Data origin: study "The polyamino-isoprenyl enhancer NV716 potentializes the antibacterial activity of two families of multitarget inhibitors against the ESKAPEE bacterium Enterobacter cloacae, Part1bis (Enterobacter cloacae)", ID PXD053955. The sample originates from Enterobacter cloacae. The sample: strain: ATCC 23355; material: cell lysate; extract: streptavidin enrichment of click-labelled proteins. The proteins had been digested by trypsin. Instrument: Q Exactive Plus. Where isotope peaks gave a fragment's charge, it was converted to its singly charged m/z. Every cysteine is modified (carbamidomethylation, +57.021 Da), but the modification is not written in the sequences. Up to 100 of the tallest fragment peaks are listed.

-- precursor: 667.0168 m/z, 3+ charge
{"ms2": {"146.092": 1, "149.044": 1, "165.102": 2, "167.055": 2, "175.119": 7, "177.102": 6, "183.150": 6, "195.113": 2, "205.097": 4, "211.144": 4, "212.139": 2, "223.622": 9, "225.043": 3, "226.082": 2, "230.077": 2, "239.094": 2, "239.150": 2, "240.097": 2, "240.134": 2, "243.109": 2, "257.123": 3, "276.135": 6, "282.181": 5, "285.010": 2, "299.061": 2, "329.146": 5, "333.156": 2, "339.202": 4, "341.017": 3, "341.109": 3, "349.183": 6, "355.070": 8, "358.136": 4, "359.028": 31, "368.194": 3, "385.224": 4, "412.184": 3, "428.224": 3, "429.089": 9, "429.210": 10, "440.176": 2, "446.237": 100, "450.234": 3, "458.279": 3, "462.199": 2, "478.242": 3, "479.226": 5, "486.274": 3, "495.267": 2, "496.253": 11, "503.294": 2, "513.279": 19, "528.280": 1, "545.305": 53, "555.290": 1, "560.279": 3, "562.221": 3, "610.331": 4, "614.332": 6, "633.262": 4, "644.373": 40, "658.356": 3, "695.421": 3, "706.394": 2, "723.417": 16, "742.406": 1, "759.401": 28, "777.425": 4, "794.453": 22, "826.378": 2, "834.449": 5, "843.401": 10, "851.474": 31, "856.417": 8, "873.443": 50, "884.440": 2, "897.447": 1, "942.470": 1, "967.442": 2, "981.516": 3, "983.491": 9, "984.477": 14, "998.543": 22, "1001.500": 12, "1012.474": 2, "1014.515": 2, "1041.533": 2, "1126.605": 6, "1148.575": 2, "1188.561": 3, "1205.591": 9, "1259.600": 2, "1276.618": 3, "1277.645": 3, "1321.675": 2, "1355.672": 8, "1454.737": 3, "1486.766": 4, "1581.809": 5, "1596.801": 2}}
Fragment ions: y_1 +R = 175.12, y_3 +SS = 349.18, y_4 +P = 446.24, y_4^2 = 223.62, y_5 +V = 545.31, y_6 +V = 644.37, y_7 +D = 759.40, y_8 +N = 873.44, y_9 +Q = 1001.50, y_10 +F = 1148.58, y_11 +G = 1205.59, y_12 +A = 1276.62, y_14 +PL = 1486.77, b_3 +KQQ = 385.22, b_4 +Q = 513.28, b_5 +P = 610.33, b_6 +L = 723.42, b_7 +A = 794.45, b_8 +G = 851.47, b_9 +F = 998.54, b_10 +Q = 1126.61, b_12 +ND = 1355.67, b_13 +V = 1454.74, y_4-H2O = 428.22, y_4-NH3 = 429.21, y_5-NH3 = 528.28, y_8-NH3 = 856.42, y_9-H2O = 983.49, y_9-NH3 = 984.48, y_11-NH3 = 1188.56, y_12-NH3 = 1259.60, y_15-H2O = 1596.80, b_2-H2O = 239.15, b_2-NH3 = 240.13, b_3-NH3 = 368.19, b_4-H2O = 495.27, b_4-NH3 = 496.25, b_6-NH3 = 706.39, b_7-NH3 = 777.43, b_8-NH3 = 834.45, b_9-NH3 = 981.52, b_10-NH3^2 = 555.29, a_6 = 695.42, GF-CO internal = 177.10, PL-CO internal = 183.15, GF internal = 205.10, PL internal = 211.14, ND internal = 230.08, QN internal = 243.11, QQ internal = 257.12, FQ internal = 276.14, PLA internal = 282.18, NDV internal = 329.15, GFQ internal = 333.16, QPL internal = 339.20, QND internal = 358.14, PLAGF internal = 486.27, PLAGFQ internal = 614.33
ID: KQQQPLAGFQNDVVPSSR 99%
PTMs: none; Elemental formula: C86H139N27O28; Cleavages seen: 14 of 17; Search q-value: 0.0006; Species: Enterobacter cloacae; Observed mass: 1998.029 Da; Residues the ladder does not order: K1-Q3